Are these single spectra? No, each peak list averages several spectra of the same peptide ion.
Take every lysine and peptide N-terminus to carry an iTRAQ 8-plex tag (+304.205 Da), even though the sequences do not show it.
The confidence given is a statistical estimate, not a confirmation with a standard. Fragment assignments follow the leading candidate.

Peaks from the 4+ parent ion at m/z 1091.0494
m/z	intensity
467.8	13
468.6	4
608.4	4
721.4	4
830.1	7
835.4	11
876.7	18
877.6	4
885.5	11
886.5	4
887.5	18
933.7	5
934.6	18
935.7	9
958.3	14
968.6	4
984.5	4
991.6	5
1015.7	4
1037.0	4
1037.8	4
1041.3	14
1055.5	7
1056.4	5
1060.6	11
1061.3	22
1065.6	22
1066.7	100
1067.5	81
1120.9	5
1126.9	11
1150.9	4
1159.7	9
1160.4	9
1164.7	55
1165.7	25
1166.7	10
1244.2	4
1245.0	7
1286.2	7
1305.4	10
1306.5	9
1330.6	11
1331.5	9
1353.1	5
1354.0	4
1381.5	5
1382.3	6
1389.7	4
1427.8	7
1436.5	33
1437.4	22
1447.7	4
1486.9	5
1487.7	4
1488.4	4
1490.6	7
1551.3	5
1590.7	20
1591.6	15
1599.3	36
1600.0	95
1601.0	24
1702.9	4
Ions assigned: y5 (885.5), y6 +V (984.5), y12^2 (876.7), y14^2 +AL (968.6), y15^2 +H (1037.0), y18^2 +WVE (1244.2), y18^3 (830.1), y20^2 +GD (1330.6), y20^3 (887.5), y22^2 +PD (1436.5), y22^3 (958.3), y23^2 +T (1486.9), y23^3 (991.6), y26^2 +PGA (1599.3), y26^3 (1066.7), b3 +SSE (608.4), b5 +IN (835.4), b6 +V (934.6), b6^2 (467.8), b7 +M (1065.6), b8 +V (1164.7), b11 +PGA (1389.7), b14 +TPD (1702.9), b28^3 (1126.9), b29^3 +V (1159.7), y5 isotope (886.5), b6 isotope (935.7), b8 isotope (1165.7)
Plausible peptides:
#1 SSEINVMVPGATPDGDWVEHALPQQYNHVFTEGK | 0.99
Modifications: only the fixed ones
Calculated mass: 4360.1684 Da
Intensity explained: 50%
Cleavages seen: 14 of 33
Protein match: Cyclase-associated protein 1 (CAP1, O65902)
Residues the ladder does not order: S1-E3, I4-N5, P9-A11, P13-D14, G15-D16, W17-E19, A21-L22, P23-H28, F30-K34

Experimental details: In terms of species, the sample is from Arabidopsis thaliana. The technique used to fragment the peptides was CID. Expect fragment mass errors of up to 0.5 m/z.